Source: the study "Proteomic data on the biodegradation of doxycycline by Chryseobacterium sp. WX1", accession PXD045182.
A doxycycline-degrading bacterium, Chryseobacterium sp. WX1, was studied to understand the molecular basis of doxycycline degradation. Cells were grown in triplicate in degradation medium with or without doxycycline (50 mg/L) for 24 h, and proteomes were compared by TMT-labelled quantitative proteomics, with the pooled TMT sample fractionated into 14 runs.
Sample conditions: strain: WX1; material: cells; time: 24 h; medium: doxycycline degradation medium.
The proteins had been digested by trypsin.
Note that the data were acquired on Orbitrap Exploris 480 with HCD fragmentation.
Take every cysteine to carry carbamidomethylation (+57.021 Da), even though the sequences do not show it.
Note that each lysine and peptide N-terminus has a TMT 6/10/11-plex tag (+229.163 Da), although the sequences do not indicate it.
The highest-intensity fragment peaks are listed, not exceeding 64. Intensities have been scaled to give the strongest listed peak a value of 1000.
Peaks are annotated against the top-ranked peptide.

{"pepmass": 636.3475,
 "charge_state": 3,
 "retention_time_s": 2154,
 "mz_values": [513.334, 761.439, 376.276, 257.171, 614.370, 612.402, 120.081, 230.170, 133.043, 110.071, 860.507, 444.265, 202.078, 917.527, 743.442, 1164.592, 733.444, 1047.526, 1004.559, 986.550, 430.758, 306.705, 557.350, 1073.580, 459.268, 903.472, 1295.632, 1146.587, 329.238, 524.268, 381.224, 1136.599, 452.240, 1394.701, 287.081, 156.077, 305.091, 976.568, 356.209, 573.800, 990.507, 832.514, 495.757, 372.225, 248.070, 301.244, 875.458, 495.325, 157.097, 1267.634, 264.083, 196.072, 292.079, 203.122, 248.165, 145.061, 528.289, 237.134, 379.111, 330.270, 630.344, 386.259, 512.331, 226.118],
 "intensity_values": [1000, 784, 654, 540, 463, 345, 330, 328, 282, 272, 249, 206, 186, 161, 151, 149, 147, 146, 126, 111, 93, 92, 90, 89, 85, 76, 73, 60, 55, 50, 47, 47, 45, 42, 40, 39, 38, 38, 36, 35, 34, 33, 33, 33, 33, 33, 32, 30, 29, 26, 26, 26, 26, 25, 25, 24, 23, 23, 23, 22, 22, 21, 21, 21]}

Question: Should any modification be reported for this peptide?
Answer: The answer is no.

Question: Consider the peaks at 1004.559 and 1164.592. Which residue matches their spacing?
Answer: For a gap of 160.033, the match is cysteine (C) with carbamidomethylation, with residue mass 160.031.

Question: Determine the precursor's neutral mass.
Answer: M = (m/z − 1.00728) × 3 = 1906.021 Da.

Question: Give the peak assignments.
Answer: 376.276 = y1 +K | 513.334 = y2 +H | 257.171 = y2^2 | 612.402 = y3 +V | 306.705 = y3^2 | 743.442 = y4 +M | 372.225 = y4^2 | 903.472 = y5 +C | 452.240 = y5^2 | 990.507 = y6 +S | 495.757 = y6^2 | 1047.526 = y7 +G | 524.268 = y7^2 | 1146.587 = y8 +V | 573.800 = y8^2 | 329.238 = b1 +V | 444.265 = b2 +D | 557.350 = b3 +L | 614.370 = b4 +G | 761.439 = b5 +F | 860.507 = b6 +V | 917.527 = b7 +G | 1004.559 = b8 +S | 1164.592 = b9 +C | 1295.632 = b10 +M | 1394.701 = b11 +V | 495.325 = y2-H2O | 986.550 = b8-H2O | 301.244 = a1 | 733.444 = a5 | 832.514 = a6 | 976.568 = a8 | 1136.599 = a9 | 1267.634 = a10 | 630.344 = precursor-H2O^3 | 145.061 = GS internal | 157.097 = VG internal | 237.134 = VH internal | 248.070 = SC internal | 264.083 = CM-CO internal | 287.081 = GSC-H2O internal | 292.079 = CM internal | 305.091 = GSC internal | 379.111 = SCM internal | 110.071 = imm. H | 120.081 = imm. F | 133.043 = imm. C(cam) | 230.170 = whole tag

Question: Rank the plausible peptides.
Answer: VDLGFVGSCMVHK
ID confidence: high

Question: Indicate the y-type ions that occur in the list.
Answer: y1, y2, y3, y4, y5, y6, y7 and y8.